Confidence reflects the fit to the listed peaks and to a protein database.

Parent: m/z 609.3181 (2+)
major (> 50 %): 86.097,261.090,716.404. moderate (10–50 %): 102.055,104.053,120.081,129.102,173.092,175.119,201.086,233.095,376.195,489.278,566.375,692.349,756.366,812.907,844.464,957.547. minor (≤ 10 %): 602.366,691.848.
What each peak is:
y1: 175.119
y3: 376.195
y4: 489.278
y5: 602.366
y6: 716.404
y7: 844.464
y8: 957.547
b2: 261.090
a2: 233.095
immonium L/I: 86.097
immonium E: 102.055
immonium M: 104.053
Candidate sequences: {"MELQNLLNSR": "secure, 99%"}
Modified residues: none | Chemical formula: C50H88N16O17S | Precursor error: -1.4 ppm | Explained intensity: 72% | Bond coverage: 7 of 9 | Stretches of unproven order: M1-E2, N8-S9

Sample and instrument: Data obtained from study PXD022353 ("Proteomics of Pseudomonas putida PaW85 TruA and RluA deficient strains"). The biological source of the sample is Pseudomonas putida KT2440. The sample: strain: PaW85 (KT2440 isogenic); material: whole cells; genotype: rluA deletion; medium: M9 glucose + casamino acids; time: mid-log phase. Protein cleavage by trypsin. The peptides were measured on LTQ Orbitrap XL.